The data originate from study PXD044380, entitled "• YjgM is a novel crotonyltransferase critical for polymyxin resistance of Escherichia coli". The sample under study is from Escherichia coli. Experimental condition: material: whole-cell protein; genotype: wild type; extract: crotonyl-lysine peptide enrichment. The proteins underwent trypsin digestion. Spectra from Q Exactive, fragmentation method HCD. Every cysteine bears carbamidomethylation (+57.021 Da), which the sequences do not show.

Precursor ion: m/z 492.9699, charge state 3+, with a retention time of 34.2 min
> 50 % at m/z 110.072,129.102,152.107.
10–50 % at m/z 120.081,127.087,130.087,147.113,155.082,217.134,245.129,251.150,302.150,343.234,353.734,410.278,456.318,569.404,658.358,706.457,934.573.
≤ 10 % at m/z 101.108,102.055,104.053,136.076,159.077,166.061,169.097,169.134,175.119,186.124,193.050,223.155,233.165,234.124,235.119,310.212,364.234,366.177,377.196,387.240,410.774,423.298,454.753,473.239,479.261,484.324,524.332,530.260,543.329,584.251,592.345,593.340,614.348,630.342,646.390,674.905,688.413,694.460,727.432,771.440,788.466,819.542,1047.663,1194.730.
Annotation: 147.113 [y1 +K], 343.234 [y2 +K[Crotonyl]], 456.318 [y3 +L], 569.404 [y4 +L], 706.457 [y5 +H], 353.734 [y5(2+)], 819.542 [y6 +L], 410.278 [y6(2+)], 934.573 [y7 +D], 1047.663 [y8 +I], 524.332 [y8(2+)], 1194.730 [y9 +F], 646.390 [y10(2+) +P], 674.905 [y11(2+) +G], 186.124 [b2 +KG], 543.329 [b5 +PFI], 658.358 [b6 +D], 771.440 [b7 +L], 454.753 [b8(2+) +H], 129.102 [y1-H2O], 130.087 [y1-NH3], 169.097 [b2-NH3], 101.108 [a1], 127.087 [GP-CO internal], 155.082 [GP internal], 217.134 [PF-CO internal], 223.155 [LH-CO internal], 245.129 [PF internal], 251.150 [LH internal], 302.150 [GPF internal], 310.212 [LK[Crotonyl] internal], 364.234 [LHL internal], 366.177 [DLH internal], 423.298 [LLK[Crotonyl] internal], 473.239 [PFID internal], 479.261 [IDLH internal], 110.072 [Imm-H], 120.081 [Imm-F]
Candidates, best first:
* KGPFIDLHLLK[Crotonyl]K [very strong, 99%]
PTMs: crotonylation on K11
Molecular formula: C72H117N17O16
Mass error: +1.0 ppm
Backbone bonds with an ion: 11 of 11
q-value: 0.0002
Protein match: Small ribosomal subunit protein uS19 (rpsS, P0A7U5)
Residues: 7-18
Protein's organism: Escherichia coli
Neutral mass: 1475.888 Da
Stretches of unproven order: none